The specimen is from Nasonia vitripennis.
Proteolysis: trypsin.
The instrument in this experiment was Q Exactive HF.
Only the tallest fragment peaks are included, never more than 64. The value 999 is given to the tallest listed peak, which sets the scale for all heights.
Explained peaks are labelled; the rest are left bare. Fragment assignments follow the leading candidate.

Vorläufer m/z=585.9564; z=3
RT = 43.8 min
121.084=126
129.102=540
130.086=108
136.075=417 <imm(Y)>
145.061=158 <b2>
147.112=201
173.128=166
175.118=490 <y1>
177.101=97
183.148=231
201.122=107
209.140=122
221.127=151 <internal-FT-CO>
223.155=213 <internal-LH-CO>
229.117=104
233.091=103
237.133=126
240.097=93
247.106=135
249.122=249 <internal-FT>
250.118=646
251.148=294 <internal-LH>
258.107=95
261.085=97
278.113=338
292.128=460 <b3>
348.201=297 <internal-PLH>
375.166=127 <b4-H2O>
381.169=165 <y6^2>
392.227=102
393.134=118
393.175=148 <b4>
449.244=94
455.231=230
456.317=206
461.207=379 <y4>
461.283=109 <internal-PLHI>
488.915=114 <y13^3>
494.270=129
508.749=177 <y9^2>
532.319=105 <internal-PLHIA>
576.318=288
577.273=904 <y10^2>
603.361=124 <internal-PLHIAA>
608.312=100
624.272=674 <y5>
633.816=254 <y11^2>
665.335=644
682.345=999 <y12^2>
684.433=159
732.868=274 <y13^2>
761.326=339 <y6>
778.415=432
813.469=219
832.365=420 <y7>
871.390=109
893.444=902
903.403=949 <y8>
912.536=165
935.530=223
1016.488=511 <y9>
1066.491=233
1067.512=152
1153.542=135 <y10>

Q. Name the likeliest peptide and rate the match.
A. SGFTPLHIAAHYGNDR (prob. 0.99)
Probable second peptide in the scan: NYDLGNGVYR (2+, m/z 585.78): b2 278.113, y4 494.270, y5 608.312, y6 665.335, y7 778.415, y8 893.444